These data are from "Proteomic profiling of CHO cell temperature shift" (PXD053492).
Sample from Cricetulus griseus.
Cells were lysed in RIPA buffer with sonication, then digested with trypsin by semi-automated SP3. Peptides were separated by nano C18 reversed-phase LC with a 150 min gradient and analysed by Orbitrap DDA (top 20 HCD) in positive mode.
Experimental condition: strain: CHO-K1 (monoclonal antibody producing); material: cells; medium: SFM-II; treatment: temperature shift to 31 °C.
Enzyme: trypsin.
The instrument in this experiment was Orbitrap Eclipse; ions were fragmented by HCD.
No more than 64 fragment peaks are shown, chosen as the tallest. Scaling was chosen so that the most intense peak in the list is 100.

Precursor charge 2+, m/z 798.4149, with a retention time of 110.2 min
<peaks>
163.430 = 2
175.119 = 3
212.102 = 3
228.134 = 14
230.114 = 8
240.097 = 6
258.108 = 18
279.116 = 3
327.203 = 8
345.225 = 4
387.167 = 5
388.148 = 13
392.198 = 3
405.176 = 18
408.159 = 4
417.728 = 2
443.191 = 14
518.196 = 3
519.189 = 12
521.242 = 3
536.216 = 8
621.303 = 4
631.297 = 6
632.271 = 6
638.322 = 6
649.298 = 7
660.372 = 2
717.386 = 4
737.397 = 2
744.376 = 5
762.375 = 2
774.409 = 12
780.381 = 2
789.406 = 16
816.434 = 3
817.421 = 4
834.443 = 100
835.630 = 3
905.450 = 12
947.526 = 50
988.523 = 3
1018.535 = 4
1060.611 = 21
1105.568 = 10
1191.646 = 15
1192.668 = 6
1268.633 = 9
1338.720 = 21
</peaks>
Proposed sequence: QEFMILPVGASTFR 0.99
Molecular formula: C73H114N18O20S
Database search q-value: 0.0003
Specificity: one end was not made by the enzyme
Order not fixed by the main ion series: Q1-E2, G9-F13
Ions assigned:
y8 834.443
y9 947.526
y12 1338.720
y10 1060.611
b2 258.108
b3 405.176
prec-H2O(2+) 789.406
y11 1191.646
int(VGA) 228.134
b3-NH3 388.148
b4-NH3 519.189
b4 536.216
a2 230.114
b5 649.298
b5-NH3 632.271
b5-H2O 631.297
b2-H2O 240.097
y6 638.322
b3-H2O 387.167
b6-H2O 744.376
y6-NH3 621.303
y8-NH3 817.421
int(EFM) 408.159
int(FM) 279.116
int(FMI) 392.198
int(EFMI) 521.242
y1 175.119
y8-H2O 816.434
y8(2+) 417.728
b6 762.375
y7 737.397